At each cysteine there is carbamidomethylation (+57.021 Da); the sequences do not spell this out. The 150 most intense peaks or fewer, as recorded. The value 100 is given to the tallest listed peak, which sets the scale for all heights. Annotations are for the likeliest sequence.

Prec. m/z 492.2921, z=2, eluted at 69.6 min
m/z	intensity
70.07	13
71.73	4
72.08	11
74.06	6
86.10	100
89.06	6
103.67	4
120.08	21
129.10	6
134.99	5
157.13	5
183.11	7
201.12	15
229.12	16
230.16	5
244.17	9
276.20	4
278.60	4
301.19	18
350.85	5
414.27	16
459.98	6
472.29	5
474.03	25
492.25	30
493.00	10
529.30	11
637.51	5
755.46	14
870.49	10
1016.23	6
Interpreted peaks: y2 +PK = 244.17; y3 +G = 301.19; y4 +L = 414.27; y5 +D = 529.30; y7 +LL = 755.46; y8 +D = 870.49; b2 +ID = 229.12; y1-H2O = 129.10; a2 = 201.12; immonium P = 70.07; immonium L/I = 86.10
What it could be: {"IDLLDLGPK": 0.50, "LDLLDLGPK": 0.50}
These differ only by I and L, which have the same mass.
Measured neutral mass: 982.570 Da

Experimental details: Enzyme: trypsin. Instrument: Q Exactive (fragmentation by HCD).